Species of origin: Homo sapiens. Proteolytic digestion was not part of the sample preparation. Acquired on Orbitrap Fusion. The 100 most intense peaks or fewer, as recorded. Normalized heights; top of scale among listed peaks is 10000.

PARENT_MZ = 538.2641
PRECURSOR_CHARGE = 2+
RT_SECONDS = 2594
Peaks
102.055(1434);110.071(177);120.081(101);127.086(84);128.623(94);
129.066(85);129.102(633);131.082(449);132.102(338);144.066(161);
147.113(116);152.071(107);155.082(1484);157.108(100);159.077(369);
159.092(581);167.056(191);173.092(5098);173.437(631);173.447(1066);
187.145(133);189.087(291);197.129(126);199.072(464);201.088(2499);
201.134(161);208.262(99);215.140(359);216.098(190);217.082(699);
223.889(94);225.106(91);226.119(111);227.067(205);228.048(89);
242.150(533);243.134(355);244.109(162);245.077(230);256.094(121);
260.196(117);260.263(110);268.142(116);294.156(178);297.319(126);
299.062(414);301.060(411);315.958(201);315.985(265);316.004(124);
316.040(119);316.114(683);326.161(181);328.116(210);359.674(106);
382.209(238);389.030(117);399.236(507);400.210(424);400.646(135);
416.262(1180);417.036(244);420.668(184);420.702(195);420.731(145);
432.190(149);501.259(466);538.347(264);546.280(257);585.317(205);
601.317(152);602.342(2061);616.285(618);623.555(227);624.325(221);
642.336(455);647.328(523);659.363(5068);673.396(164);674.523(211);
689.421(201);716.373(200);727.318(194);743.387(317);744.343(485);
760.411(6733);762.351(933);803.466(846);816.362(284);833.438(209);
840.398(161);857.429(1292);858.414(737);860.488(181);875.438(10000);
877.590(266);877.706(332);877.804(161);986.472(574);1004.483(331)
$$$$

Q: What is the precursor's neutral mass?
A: Take the m/z, subtract 1.00728, multiply what remains by 2, and you get 1074.514 Da.

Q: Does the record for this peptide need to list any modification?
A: None.

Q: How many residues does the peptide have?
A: Length: 9 residues.

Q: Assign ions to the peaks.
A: 875.438 y7, 760.411 y6, 173.092 a2, 659.363 y5, 201.088 b2, 602.342 y4, 102.055 immonium E, 857.429 y7-H2O, 416.262 y3, 858.414 y7-NH3, 217.082 int(DT), 316.114 b3, 159.092 immonium W, 986.472 y8-H2O, 242.150 y2-H2O, 399.236 y3-NH3, 501.259 int(TGWR), 199.072 int(DT-H2O), 642.336 y5-NH3, 131.082 int(TG-CO), 400.210 int(GWR), 159.077 int(TG), 243.134 y2-NH3, 132.102 y1, 1004.483 y8, 743.387 y6-NH3, 189.087 int(DT-CO), 816.362 b7, 245.077 int(ED), 227.067 int(ED-H2O), 585.317 y4-NH3, 244.109 int(GW)

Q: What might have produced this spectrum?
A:
- AEDTGWRQL (99%)

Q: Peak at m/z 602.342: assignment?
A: m/z 602.342 is identified as y4, representing the last 4 residues (WRQL), charge 1+.

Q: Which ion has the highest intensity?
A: At m/z 875.438 the ion is y7, which denotes the last 7 residues (DTGWRQL), charge 1+.

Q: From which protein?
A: F-box only protein 36 (FBXO36, Q8NEA4), residues 153 to 161.